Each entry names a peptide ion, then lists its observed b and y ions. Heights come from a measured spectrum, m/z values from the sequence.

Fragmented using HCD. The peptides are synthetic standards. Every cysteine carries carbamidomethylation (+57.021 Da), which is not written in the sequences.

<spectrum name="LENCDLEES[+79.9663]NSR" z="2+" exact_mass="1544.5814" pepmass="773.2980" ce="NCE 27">
<mz>175.119 243.134 262.151 357.177 376.194 517.208 543.192 595.213 632.234 652.235 672.235 716.756 745.319 801.277 874.361 914.362 1029.388 1189.419 1303.462</mz>
<i>14 100 17 50 15 15 45 16 43 95 60 16 14 49 24 67 79 38 68</i>
<ion>"y1+" "b2+" "y2+" "b3+" "y3+" "b4+" "y4+" "y9++" "b5+" "y10++" "y5+" "y11++" "b6+" "y6+" "b7+" "y7+" "y8+" "y9+" "y10+"</ion>
</spectrum>

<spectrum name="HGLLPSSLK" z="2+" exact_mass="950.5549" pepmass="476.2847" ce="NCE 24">
<mz>147.113 195.088 260.197 308.172 347.229 421.256 434.261 518.309 531.314 605.341 644.398 692.373 757.482 805.457 814.503</mz>
<i>45 52 13 29 6 38 3 1 48 5 27 27 36 29 100</i>
<ion>"y1+" "b2+" "y2+" "b3+" "y3+" "b4+" "y4+" "b5+" "y5+" "b6+" "y6+" "b7+" "y7+" "b8+" "y8+"</ion>
</spectrum>

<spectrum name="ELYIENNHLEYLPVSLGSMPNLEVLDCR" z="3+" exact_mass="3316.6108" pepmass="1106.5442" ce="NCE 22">
<mz>335.150 406.197 450.177 558.279 563.261 623.800 662.329 695.826 709.833 752.368 766.375 791.372 795.884 814.901 864.436 893.945 904.456 907.952 950.487 964.494 993.004 1013.469 1018.499 1036.520 1102.041 1115.551 1126.553 1246.592 1255.595 1264.130 1333.624 1335.654 1390.645 1418.659 1503.729 1531.743 1590.761 1727.864 1786.883</mz>
<i>7 3 6 22 9 6 6 5 6 5 7 6 6 7 10 28 2 6 5 5 10 3 3 9 8 100 3 9 6 1 11 3 26 7 5 34 5 4 3</i>
<ion>"y2+" "b3+" "y3+" "y9++" "y4+" "y10++" "y5+" "y12++" "b11++" "y13++" "b12++" "y6+" "y14++" "b13++" "b14++" "y16++" "y7+" "b15++" "y17++" "b16++" "b17++" "b8+" "y8+" "b18++" "b19++" "y9+" "b9+" "y10+" "b10+" "b22++" "y11+" "y23++" "y12+" "b11+" "y13+" "b12+" "y14+" "b14+" "y16+"</ion>
</spectrum>

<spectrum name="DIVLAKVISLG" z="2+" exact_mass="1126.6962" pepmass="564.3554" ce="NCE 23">
<mz>189.123 229.118 276.155 328.187 389.239 400.766 441.271 450.300 470.297 488.308 512.308 526.839 616.403 640.403 687.440 739.471 800.524 852.555 899.592 939.587</mz>
<i>27 100 29 86 5 1 24 31 6 2 16 5 20 2 75 11 95 37 67 37</i>
<ion>"y2+" "b2+" "y3+" "b3+" "y4+" "y8++" "b4+" "y9++" "b9++" "y5+" "b5+" "b10++" "y6+" "b6+" "y7+" "b7+" "y8+" "b8+" "y9+" "b9+"</ion>
</spectrum>

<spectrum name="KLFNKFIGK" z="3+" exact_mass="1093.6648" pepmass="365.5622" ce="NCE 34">
<mz>147.113 159.113 204.134 232.647 242.186 317.218 353.716 389.255 427.250 464.287 483.792 503.298 592.382 631.393 706.425 853.493</mz>
<i>43 4 100 2 10 43 2 12 8 31 4 14 10 4 18 8</i>
<ion>"y1+" "y3++" "y2+" "y4++" "b2+" "y3+" "y6++" "b3+" "y7++" "y4+" "y8++" "b4+" "y5+" "b5+" "y6+" "y7+"</ion>
</spectrum>

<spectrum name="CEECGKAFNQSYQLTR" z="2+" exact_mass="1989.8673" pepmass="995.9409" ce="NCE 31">
<mz>175.119 276.167 290.081 389.251 419.123 517.309 579.154 636.175 678.357 680.373 706.868 764.270 767.405 786.883 835.307 851.404 895.463 982.376 1009.506 1156.575 1227.612 1355.707 1412.728 1572.759</mz>
<i>17 14 46 17 41 19 13 11 4 12 10 13 25 29 19 23 23 15 62 76 100 13 32 12</i>
<ion>"y1+" "y2+" "b2+" "y3+" "b3+" "y4+" "b4+" "b5+" "y11++" "y5+" "y12++" "b6+" "y6+" "y13++" "b7+" "y14++" "y7+" "b8+" "y8+" "y9+" "y10+" "y11+" "y12+" "y13+"</ion>
</spectrum>

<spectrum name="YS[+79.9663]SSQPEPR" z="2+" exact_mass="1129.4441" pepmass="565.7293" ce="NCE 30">
<mz>175.119 272.172 313.666 331.069 401.214 498.267 626.326 713.358 800.390 967.388</mz>
<i>8 43 2 4 11 100 13 35 20 4</i>
<ion>"y1+" "y2+" "y5++" "b2+" "y3+" "y4+" "y5+" "y6+" "y7+" "y8+"</ion>
</spectrum>

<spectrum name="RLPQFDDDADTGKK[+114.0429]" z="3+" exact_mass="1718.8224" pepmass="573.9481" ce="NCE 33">
<mz>248.156 261.156 270.192 274.164 321.690 331.677 367.245 379.203 389.251 446.272 494.230 495.304 529.749 547.320 642.372 662.347 730.344 733.384 757.399 848.411 872.426 963.438 987.453 1058.490 1078.465 1173.517 1225.533</mz>
<i>6 16 46 2 2 2 3 2 19 27 1 100 2 38 24 42 1 18 23 10 18 10 48 6 5 10 2</i>
<ion>"b4++" "y1+" "b2+" "y4++" "b5++" "y5++" "b3+" "b6++" "y2+" "y3+" "b8++" "b4+" "b9++" "y4+" "b5+" "y5+" "b13++" "y6+" "b6+" "y7+" "b7+" "y8+" "b8+" "b9+" "y9+" "b10+" "y10+"</ion>
</spectrum>

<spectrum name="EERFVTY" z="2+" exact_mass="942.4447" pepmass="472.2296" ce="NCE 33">
<mz>182.081 259.092 281.635 283.129 415.194 562.262 661.330 685.367 762.378 814.409</mz>
<i>100 3 3 47 19 33 48 7 28 4</i>
<ion>"y1+" "b2+" "b4++" "y2+" "b3+" "b4+" "b5+" "y5+" "b6+" "y6+"</ion>
</spectrum>